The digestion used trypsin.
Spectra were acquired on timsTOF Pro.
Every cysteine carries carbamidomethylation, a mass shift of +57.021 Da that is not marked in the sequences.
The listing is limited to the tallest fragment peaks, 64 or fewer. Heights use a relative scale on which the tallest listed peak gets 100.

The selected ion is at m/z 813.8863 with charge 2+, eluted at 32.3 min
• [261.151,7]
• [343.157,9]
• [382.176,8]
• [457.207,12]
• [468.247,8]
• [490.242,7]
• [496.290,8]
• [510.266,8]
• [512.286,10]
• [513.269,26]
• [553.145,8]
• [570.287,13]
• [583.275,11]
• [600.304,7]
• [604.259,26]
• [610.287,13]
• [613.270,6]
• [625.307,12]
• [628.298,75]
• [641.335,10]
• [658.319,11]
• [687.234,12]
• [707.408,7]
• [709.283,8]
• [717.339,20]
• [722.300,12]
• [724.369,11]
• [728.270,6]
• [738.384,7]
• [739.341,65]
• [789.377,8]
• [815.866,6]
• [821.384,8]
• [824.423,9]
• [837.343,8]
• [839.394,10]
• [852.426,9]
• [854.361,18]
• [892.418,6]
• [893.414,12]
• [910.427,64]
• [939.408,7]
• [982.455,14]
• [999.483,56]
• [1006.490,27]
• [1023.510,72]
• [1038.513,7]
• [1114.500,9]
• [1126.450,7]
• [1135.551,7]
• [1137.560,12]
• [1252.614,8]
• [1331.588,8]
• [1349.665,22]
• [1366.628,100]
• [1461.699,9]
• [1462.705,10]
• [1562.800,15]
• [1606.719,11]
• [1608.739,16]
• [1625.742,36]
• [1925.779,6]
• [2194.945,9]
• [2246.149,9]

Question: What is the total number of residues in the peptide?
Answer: 15 residues.

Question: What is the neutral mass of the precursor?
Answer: 1625.758 Da. Working: subtract the proton mass 1.00728 from the m/z, then multiply by 2.

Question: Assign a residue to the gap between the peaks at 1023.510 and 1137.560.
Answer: The residue matching the gap of 114.050 is asparagine (N), residue mass 114.043.

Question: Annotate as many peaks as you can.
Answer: 604.26 is y5 | 717.34 is y6 +I | 999.48 is y9 +PNA | 1114.50 is y10 +D | 513.27 is b5 | 628.30 is b6 +D | 839.39 is b8 +PN | 910.43 is b9 +A | 1023.51 is b10 +I | 1137.56 is b11 +N | 1366.63 is b13 +ND | 982.46 is y9-NH3 | 382.18 is b4-H2O | 610.29 is b6-H2O | 821.38 is b8-H2O | 892.42 is b9-H2O | 893.41 is b9-NH3 | 1006.49 is b10-NH3 | 1461.70 is b14-H2O | 1462.71 is b14-NH3 | 600.30 is a6 | 457.21 is int(INND) | 510.27 is int(PNAIN)

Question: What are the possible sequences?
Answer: EGVNLDPNAINNDIE 99%

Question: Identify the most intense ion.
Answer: Ion: b13. m/z: 1366.628. Corresponds to the first 13 residues (EGVNLDPNAINND), charge 1+.

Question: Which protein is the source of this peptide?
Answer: Golgi pH regulator (AM588_10005126, A0A0W8DF67), residues 165 to 179 (shared; other genes: 3).

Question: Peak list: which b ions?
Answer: b5, b6, b8, b9, b10, b11 and b13.

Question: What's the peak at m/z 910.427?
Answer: Ion b9 is the peak at m/z 910.427: the first 9 residues (EGVNLDPNA), charge 1+.